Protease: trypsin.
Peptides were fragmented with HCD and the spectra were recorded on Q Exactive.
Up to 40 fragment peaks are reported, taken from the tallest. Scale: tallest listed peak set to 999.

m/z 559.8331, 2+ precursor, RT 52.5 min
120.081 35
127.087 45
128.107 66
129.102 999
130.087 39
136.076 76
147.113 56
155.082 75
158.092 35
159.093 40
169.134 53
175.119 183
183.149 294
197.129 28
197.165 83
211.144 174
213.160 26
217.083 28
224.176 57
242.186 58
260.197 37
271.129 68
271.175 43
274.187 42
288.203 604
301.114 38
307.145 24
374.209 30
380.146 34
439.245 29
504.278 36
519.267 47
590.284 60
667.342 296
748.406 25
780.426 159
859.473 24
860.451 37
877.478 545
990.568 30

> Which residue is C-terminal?
Residue: arginine (R).

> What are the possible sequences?
KIPLYTDLR 0.99

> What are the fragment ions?
y1: 175.119
y2: 288.203
y4: 504.278
y5: 667.342
y6: 780.426
y7: 877.478
y7(2+): 439.245
y8: 990.568
b2: 242.186
y1-NH3: 158.092
y2-NH3: 271.175
y7-H2O: 859.473
y7-NH3: 860.451
b2-H2O: 224.176
internal IP-CO: 183.149
internal IP: 211.144
internal TD: 217.083
internal PLY: 374.209
internal YTD: 380.146
internal PLYTD: 590.284
immonium Y: 136.076

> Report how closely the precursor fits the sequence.
+1.9 ppm, based on a calculated m/z of 559.8320.